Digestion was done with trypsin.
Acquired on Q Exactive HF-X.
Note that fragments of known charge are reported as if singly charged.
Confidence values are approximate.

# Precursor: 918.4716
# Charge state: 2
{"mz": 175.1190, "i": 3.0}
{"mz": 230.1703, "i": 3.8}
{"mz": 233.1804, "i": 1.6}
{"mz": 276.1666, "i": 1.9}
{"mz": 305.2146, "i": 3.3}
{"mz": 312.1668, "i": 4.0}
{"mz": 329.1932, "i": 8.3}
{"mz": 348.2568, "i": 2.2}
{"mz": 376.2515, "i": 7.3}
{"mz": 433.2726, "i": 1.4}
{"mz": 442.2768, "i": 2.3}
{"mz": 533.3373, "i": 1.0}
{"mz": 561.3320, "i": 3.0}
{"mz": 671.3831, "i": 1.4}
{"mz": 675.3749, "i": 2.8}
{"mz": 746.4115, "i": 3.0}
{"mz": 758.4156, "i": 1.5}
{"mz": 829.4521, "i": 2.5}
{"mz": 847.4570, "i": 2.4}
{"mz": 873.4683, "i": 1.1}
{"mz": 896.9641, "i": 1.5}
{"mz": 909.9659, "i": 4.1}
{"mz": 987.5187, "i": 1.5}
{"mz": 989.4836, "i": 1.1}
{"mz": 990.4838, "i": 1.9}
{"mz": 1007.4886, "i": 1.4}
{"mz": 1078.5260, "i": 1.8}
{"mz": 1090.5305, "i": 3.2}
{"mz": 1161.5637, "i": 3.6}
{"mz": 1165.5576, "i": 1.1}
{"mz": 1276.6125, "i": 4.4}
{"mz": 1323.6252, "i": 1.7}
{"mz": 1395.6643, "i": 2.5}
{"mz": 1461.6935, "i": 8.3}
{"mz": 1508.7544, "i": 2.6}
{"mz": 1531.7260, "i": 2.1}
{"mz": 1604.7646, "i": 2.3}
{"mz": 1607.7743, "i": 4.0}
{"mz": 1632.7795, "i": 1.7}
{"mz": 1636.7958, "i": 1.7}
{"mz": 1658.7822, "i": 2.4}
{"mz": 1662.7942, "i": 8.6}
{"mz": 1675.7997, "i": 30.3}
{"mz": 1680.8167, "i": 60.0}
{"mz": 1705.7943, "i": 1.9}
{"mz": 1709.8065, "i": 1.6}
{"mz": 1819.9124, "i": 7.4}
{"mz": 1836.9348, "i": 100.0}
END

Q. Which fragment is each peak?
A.
175.12: y1+ +R
329.19: y3+ +PG
442.28: y4+ +L
671.38: y7+ +GTA
758.42: y8+ +S
829.45: y9+ +A
989.48: y10+ +C(cam)
1090.53: y11+ +T
1161.56: y12+ +A
376.25: b1+ +(tmtpro)-A
433.27: b2+ +G
561.33: b3+ +Q
675.37: b4+ +N
746.41: b5+ +A
847.46: b6+ +T
1007.49: b7+ +C(cam)
1078.53: b8+ +A
1165.56: b9+ +S
1323.63: b11+ +GT
312.17: y3-NH3+
348.26: a1+
533.34: a3+
909.97: precursor-NH3++
305.21: tag ion

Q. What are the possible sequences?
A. (tmtpro)-AGQNATC(cam)ASGTALPGR (near certain)

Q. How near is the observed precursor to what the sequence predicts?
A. The theoretical value, m/z 918.4713, yields a relative error of +0.3 ppm.

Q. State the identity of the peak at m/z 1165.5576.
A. The ion b9+ gives the peak at m/z 1165.5576; it corresponds to the first 9 residues (AGQNATCAS), charge 1+.

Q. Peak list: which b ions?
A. b1, b2, b3, b4, b5, b6, b7, b8, b9 and b11.

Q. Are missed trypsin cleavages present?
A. No missed sites.